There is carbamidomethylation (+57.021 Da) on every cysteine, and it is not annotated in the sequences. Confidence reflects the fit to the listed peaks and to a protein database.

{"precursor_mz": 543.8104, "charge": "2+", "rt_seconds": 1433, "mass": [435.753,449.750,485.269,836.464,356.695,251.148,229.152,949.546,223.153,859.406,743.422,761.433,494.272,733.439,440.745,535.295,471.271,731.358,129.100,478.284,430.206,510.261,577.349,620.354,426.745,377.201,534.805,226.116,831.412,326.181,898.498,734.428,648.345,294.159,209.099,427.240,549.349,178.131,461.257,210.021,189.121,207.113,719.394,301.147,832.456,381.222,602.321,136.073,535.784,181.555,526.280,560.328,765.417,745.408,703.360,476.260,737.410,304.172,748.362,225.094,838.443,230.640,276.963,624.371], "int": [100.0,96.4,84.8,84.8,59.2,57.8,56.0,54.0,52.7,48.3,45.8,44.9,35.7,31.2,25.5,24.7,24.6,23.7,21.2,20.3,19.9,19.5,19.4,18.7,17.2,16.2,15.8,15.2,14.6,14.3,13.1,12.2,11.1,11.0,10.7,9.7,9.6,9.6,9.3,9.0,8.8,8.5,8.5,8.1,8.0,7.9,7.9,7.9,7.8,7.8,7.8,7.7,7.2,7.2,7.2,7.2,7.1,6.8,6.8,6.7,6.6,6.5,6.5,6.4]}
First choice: HLARVPSHAV
Certainty: 99%
PTMs: none; Calculated monoisotopic mass: 1085.6094 Da; Precursor mass error: -2.9 ppm; Backbone bonds with an ion: 7 of 9; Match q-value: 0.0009; Source protein: Lactotransferrin (LTF, P02788); Measured neutral mass: 1085.606 Da; Residues the ladder does not order: A3-R4, P6-S7
Identified fragments:
* 189.121 = y2
* 209.099 = int. HA
* 223.153 = a2
* 225.094 = int. SH
* 251.148 = b2
* 304.172 = b3-H2O
* 326.181 = y3
* 381.222 = b7²⁺
* 440.745 = b8-H2O²⁺
* 449.750 = b8²⁺
* 461.257 = b4-NH3
* 476.260 = b9-H2O²⁺
* 478.284 = b4
* 485.269 = b9²⁺
* 510.261 = y5
* 534.805 = parent-H2O²⁺
* 535.295 = parent-NH3²⁺
* 560.328 = b5-NH3
* 577.349 = b5
* 733.439 = a7
* 743.422 = b7-H2O
* 761.433 = b7
* 836.464 = y8
* 898.498 = b8
* 949.546 = y9

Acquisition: The biological material was derived from Homo sapiens. Sample details: material: tear fluid; extract: endogenous peptides (10 kDa filtrate). A protease was not used on the sample before the peptides were measured. Mass spectrometer Orbitrap Eclipse, fragmentation HCD.